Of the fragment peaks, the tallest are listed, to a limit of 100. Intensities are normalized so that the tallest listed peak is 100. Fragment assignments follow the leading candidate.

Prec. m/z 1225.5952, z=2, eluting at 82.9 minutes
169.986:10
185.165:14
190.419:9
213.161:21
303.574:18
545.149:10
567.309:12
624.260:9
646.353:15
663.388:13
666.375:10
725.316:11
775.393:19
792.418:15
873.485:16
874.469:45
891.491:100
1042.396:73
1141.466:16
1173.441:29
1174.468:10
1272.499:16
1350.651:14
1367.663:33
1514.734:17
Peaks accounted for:
* 567.309 = PLNLE internal
* 624.260 = PSYEF internal
* 646.353 = b7-NH3
* 663.388 = b7
* 666.375 = PLNLEV internal
* 775.393 = b8-NH3
* 792.418 = b8
* 873.485 = b9-H2O
* 874.469 = b9-NH3
* 891.491 = b9
* 1350.651 = b13-NH3
* 1367.663 = b13
* 1514.734 = b14
Match: GPAPLNLEVPSYEFTSDDMVIVG
Certainty: uncertain

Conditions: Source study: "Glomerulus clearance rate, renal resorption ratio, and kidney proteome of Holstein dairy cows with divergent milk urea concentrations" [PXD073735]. The sample was taken from Bos taurus. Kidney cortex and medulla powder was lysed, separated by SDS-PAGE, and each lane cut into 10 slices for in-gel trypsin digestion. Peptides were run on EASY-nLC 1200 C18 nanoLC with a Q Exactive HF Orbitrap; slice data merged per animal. Conditions of this sample: strain: German Holstein; material: kidney cortex and medulla; medium: total mixed ration, 15% crude protein. For digestion, trypsin was used. MS/MS acquired on Q Exactive HF.